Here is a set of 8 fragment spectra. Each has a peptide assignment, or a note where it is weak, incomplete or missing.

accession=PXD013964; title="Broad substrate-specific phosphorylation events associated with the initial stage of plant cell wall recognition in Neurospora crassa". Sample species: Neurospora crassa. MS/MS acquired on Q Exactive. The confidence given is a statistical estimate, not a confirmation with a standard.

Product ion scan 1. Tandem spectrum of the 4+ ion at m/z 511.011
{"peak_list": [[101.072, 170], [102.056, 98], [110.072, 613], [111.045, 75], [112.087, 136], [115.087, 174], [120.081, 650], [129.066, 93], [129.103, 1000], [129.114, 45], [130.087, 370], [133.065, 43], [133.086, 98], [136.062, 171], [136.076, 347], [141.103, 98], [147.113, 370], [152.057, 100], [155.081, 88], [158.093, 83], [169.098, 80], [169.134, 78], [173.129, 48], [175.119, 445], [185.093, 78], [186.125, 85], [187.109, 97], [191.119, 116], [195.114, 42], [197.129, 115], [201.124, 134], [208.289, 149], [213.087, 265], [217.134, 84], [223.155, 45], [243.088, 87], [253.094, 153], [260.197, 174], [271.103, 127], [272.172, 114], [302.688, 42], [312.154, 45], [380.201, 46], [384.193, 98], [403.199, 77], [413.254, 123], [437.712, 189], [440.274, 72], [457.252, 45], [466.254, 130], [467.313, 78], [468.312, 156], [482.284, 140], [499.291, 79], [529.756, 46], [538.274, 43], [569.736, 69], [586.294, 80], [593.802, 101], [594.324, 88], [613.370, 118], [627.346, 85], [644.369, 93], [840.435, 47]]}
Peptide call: unidentified

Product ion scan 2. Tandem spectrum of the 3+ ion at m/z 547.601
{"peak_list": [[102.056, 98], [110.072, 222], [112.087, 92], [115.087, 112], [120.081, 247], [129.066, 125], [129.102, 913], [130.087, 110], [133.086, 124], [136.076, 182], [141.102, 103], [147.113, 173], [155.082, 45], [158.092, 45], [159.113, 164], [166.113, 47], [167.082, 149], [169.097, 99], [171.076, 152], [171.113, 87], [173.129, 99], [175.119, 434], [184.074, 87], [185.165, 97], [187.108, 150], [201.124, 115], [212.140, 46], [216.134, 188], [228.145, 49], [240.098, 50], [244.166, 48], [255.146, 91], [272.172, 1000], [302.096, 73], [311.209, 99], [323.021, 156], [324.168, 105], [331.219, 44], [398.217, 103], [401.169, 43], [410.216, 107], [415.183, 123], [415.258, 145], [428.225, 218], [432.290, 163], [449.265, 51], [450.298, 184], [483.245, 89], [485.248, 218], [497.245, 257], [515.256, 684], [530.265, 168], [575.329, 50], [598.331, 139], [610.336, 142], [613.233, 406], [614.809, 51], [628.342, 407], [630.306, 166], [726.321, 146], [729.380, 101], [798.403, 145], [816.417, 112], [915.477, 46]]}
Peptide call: SKIGEDVSVISSS[Phospho]PR
Match probability: 90%
Next best: SKIGEDVSVISS[Phospho]SPR - 5%
The peaks do not settle the modification site.
Fragment matches (top candidate): 175.119 y(1)+ +R; 272.172 y(2)+ +P; 613.233 y(5)+ +SSS[Phospho]; 726.321 y(6)+ +I; 216.134 b(2)+ +SK; 630.306 b(6)+; 729.380 b(7)+ +V; 816.417 b(8)+ +S; 915.477 b(9)+ +V; 158.092 y(1)-NH3+; 255.146 y(2)-NH3+; 428.225 y(4)-H3PO4+; 515.256 y(5)-H3PO4+; 628.342 y(6)-H3PO4+; 497.245 y(9)-H2O++; 311.209 b(3)-H2O+; 798.403 b(8)-H2O+; 159.113 VS-CO internal; 169.097 VS-H2O internal; 171.113 IG internal; 173.129 IS-CO internal; 187.108 VS internal; 201.124 IS internal; 302.096 GED internal; 401.169 GEDV internal; 415.183 IGED internal; 102.056 imm. E; 112.087 imm. R-NH3

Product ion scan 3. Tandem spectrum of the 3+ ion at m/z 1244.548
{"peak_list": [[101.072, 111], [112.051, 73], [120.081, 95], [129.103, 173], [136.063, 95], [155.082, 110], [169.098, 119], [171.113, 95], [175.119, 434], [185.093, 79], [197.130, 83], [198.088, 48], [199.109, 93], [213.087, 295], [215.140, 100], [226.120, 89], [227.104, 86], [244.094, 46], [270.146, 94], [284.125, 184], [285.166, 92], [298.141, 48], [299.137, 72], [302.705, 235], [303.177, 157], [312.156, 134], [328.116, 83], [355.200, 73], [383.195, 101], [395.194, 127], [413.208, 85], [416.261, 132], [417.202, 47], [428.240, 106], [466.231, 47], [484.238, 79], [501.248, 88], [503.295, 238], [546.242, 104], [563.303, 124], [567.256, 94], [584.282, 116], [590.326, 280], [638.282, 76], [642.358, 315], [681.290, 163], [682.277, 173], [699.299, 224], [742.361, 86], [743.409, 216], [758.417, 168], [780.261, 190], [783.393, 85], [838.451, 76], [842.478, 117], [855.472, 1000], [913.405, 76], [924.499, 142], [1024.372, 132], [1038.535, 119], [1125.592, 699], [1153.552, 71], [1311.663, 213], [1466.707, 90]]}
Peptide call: no confident match

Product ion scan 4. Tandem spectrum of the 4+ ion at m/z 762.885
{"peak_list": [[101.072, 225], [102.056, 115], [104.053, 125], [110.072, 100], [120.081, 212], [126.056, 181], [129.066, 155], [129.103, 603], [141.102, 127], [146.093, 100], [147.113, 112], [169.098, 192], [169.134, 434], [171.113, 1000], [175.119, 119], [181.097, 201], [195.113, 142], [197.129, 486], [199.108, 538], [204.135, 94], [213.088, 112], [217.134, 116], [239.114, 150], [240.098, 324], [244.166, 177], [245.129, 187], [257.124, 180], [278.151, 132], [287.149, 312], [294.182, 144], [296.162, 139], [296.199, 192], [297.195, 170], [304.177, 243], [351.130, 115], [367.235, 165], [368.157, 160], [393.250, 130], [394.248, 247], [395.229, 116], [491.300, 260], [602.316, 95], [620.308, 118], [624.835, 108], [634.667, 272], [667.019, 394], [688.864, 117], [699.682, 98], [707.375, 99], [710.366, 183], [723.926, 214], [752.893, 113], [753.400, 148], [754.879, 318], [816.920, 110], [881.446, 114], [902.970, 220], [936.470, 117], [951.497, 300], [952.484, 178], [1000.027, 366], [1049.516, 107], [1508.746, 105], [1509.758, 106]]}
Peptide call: unknown

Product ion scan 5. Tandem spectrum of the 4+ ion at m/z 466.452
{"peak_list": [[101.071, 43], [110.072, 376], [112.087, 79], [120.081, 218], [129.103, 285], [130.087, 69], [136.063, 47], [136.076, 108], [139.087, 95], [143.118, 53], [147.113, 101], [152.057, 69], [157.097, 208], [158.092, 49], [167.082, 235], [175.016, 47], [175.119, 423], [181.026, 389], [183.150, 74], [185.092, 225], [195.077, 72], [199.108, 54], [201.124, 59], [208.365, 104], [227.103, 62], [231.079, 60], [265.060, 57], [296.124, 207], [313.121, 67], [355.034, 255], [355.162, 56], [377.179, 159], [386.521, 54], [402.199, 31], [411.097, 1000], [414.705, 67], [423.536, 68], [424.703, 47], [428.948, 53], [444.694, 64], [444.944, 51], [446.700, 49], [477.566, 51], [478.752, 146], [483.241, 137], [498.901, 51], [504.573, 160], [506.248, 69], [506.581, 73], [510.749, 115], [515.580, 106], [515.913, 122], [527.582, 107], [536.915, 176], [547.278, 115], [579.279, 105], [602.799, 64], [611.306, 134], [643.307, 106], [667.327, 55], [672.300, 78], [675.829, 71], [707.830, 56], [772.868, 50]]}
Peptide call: S[Phospho]PSPEQHKRPM[Oxidation]DSDR
Match probability: 50%
Next best: SPS[Phospho]PEQHKRPM[Oxidation]DSDR - 45%
The peaks do not settle the modification site.
Fragment matches (top candidate): 175.119 y(1)+ +R; 377.179 y(3)+ +SD; 446.700 y(7)++; 510.749 y(8)++ +K; 579.279 y(9)++ +H; 386.521 y(9)+++; 643.307 y(10)++ +Q; 707.830 y(11)++ +E; 504.573 y(12)+++ +P; 424.703 y(14)++++ +PS; 265.060 b(2)+ +S[Phospho]P; 158.092 y(1)-NH3+; 672.300 y(6)-CH4SO+; 414.705 y(7)-CH4SO++; 478.752 y(8)-CH4SO++; 547.278 y(9)-CH4SO++; 611.306 y(10)-CH4SO++; 675.829 y(11)-CH4SO++; 167.082 b(2)-H3PO4+; 355.162 PEQ internal; 101.071 imm. Q; 110.072 imm. H; 112.087 imm. R-NH3

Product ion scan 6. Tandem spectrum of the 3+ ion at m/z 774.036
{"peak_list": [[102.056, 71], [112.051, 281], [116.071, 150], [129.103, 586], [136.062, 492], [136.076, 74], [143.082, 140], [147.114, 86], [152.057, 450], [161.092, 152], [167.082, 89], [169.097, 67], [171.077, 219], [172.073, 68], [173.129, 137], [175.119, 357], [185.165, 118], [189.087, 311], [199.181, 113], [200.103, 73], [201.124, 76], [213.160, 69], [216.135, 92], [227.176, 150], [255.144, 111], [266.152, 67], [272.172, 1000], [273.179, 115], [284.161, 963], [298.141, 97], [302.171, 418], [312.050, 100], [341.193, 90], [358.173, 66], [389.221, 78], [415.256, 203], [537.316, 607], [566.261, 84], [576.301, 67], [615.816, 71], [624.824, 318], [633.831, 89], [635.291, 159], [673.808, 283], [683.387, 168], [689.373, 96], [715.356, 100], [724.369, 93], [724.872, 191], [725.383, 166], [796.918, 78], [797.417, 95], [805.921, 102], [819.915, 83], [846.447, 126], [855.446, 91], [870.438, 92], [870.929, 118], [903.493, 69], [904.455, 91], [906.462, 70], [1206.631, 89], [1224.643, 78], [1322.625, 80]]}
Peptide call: unidentified

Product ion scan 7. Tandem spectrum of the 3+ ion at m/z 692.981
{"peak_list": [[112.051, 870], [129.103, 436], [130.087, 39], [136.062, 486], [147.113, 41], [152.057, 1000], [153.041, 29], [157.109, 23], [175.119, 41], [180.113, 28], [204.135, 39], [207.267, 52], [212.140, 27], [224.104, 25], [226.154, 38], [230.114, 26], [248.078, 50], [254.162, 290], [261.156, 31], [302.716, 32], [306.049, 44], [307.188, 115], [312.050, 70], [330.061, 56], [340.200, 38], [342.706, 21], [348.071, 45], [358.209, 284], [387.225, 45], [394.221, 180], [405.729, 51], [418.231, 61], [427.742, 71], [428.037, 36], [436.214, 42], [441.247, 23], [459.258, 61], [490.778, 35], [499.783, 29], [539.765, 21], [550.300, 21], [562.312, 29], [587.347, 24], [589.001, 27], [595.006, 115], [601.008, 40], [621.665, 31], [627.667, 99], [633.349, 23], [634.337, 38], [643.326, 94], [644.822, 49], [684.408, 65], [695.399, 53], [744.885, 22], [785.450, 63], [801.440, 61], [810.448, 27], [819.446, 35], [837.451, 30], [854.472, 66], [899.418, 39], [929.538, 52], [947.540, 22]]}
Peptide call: RPAS[Phospho]PAAS[Phospho]VKS[Phospho]TPKTPGGK
Match probability: 80%
Next best: RPAS[Phospho]PAAS[Phospho]VKST[Phospho]PKTPGGK - 15%
The peaks do not settle the modification site.
Fragment matches (top candidate): 147.113 y(1)+ +K; 204.135 y(2)+ +G; 261.156 y(3)+ +G; 358.209 y(4)+ +P; 459.258 y(5)+ +T; 587.347 y(6)+ +K; 684.408 y(7)+ +P; 342.706 y(7)++; 785.450 y(8)+ +T; 254.162 b(2)+ +RP; 129.103 y(1)-H2O+; 130.087 y(1)-NH3+; 340.200 y(4)-H2O+; 441.247 y(5)-H2O+; 854.472 y(9)-H3PO4+; 427.742 y(9)-H3PO4++; 307.188 b(3)-H2O+; 394.221 b(4)-H3PO4+; 562.312 b(6)-H3PO4+; 633.349 b(7)-H3PO4+; 899.418 b(9)-H3PO4+

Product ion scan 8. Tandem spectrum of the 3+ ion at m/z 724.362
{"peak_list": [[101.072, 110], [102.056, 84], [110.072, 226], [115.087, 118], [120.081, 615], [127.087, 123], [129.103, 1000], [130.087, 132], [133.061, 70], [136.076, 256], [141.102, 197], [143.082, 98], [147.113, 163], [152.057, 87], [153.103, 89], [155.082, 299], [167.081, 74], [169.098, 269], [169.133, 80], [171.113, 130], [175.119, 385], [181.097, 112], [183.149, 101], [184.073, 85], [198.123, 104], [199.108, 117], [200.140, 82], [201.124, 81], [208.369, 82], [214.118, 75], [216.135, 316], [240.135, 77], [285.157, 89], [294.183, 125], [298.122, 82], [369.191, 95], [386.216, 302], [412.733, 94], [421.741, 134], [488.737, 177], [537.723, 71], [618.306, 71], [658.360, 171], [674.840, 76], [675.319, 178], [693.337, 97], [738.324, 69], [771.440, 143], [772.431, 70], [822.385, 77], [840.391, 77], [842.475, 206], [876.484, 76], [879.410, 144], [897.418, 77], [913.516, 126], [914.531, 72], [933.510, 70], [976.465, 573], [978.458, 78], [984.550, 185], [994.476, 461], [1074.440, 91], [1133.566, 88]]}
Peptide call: KASVGGSAIAAALPGFGYS[Phospho]PNR
Match probability: 99%
Fragment matches: 175.119 y(1)+ +R; 386.216 y(3)+ +PN; 1074.440 y(9)+; 537.723 y(9)++; 200.140 b(2)+ +KA; 658.360 b(8)+; 771.440 b(9)+ +I; 842.475 b(10)+ +A; 421.741 b(10)++; 913.516 b(11)+ +A; 984.550 b(12)+ +A; 369.191 y(3)-NH3+; 618.306 y(5)-H3PO4+; 675.319 y(6)-H3PO4+; 822.385 y(7)-H3PO4+; 879.410 y(8)-H3PO4+; 976.465 y(9)-H3PO4+; 488.737 y(9)-H3PO4++; 285.157 b(7)-H2O++; 412.733 b(10)-H2O++; 115.087 AA-CO internal; 127.087 PG-CO internal; 143.082 AA internal; 155.082 PG internal; 214.118 VGG internal; 120.081 imm. F; 136.076 imm. Y; 772.431 b(9)+ iso1; 914.531 b(11)+ iso1